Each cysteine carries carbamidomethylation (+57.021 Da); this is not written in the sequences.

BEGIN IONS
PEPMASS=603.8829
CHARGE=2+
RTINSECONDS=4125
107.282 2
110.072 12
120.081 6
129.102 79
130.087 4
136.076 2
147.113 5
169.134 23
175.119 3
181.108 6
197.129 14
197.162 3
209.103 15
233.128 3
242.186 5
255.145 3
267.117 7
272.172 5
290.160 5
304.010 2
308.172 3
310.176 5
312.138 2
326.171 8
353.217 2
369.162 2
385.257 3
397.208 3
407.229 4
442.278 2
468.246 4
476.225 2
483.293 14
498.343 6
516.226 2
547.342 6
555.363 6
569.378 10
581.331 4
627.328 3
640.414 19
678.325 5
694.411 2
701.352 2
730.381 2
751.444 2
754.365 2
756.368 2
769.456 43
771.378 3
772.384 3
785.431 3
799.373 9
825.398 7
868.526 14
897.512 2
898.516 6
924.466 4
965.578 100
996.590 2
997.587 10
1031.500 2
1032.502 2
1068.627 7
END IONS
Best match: IKPVEAALLPR
Confidence: very strong, 99%
Alternatives: -
Calculated mass: 1205.7496 Da; Precursor mass error: +1.4 ppm; Bonds covered: 10 of 10; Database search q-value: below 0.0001; Organism: Helicobacter cinaedi; Neutral mass: 1205.751 Da
Interpreted peaks: int. PV-CO 169.134, y1 175.119, int. PV 197.129, b2 242.186, y2-NH3 255.145, y2 272.172, int. PVE 326.171, y3 385.257, int. PVEA 397.208, int. PVEAA 468.246, y9++ 483.293, y4 498.343, y10++ 547.342, y5 569.378, int. PVEAAL 581.331, y6 640.414, y7-H2O 751.444, y7 769.456, y8 868.526, y9 965.578
Likely co-fragmented peptide: HAVINDLPLGR [z=2] - b2 209.103, b3 308.172, y4 442.278, y5 555.363, y8 897.512, y9 996.590

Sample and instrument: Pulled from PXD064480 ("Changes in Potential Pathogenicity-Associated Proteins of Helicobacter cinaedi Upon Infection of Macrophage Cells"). Organism(s): Helicobacter cinaedi CCUG 18818 = ATCC BAA-847. The sample: strain: ATCC BAA-847. The proteins had been digested by trypsin. The experiment used Q Exactive HF as its mass spectrometer.